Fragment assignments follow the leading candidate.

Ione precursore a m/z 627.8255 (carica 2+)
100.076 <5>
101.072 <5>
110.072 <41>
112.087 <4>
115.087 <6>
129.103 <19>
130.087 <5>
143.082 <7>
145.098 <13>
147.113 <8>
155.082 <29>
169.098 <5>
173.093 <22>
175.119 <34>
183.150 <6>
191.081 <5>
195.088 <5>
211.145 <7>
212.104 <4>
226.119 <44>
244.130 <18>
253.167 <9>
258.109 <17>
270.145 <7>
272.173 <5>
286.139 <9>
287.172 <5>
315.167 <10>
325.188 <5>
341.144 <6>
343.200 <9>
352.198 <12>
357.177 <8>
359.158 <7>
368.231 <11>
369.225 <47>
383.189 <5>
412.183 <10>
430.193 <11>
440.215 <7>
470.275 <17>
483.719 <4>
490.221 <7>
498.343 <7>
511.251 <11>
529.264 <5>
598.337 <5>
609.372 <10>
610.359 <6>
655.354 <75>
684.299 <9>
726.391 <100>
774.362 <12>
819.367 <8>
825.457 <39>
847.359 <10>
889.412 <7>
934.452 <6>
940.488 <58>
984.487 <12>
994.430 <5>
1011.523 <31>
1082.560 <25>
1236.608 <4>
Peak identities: 101.072 (imm(Q)); 112.087 (imm(R-NH3)); 115.087 (int(AA-CO)); 143.082 (int(AA)); 145.098 (a2); 155.082 (b2-H2O); 173.093 (b2); 175.119 (y1); 226.119 (b3-H2O); 244.130 (b3); 258.109 (int(AAD)); 272.173 (y2); 286.139 (int(ADV)); 287.172 (a4); 315.167 (b4); 352.198 (y3-NH3); 357.177 (int(AADV)); 359.158 (int(TAAD)); 369.225 (y3); 412.183 (b5-H2O); 430.193 (b5); 470.275 (y4); 511.251 (b6-H2O); 529.264 (b6); 598.337 (y5); 655.354 (y6); 726.391 (y7); 825.457 (y8); 940.488 (y9); 1011.523 (y10); 1082.560 (y11)
Best candidate: ATAADVAGQTPPR
Confidence: 0.99
Close rivals: -
Precursor error: +0.0 ppm | Explained intensity: 72% | Bonds covered: 11 of 12 | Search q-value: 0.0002 | Organism: Streptomyces rimosus

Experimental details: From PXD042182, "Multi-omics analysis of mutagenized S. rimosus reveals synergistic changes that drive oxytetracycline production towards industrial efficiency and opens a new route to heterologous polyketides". Biological source: Streptomyces rimosus subsp. rimosus. Conditions of this sample: material: cells. Enzyme: trypsin. Analysis was carried out on Q Exactive HF. Charge deconvolution was applied to those fragments whose charge was readable.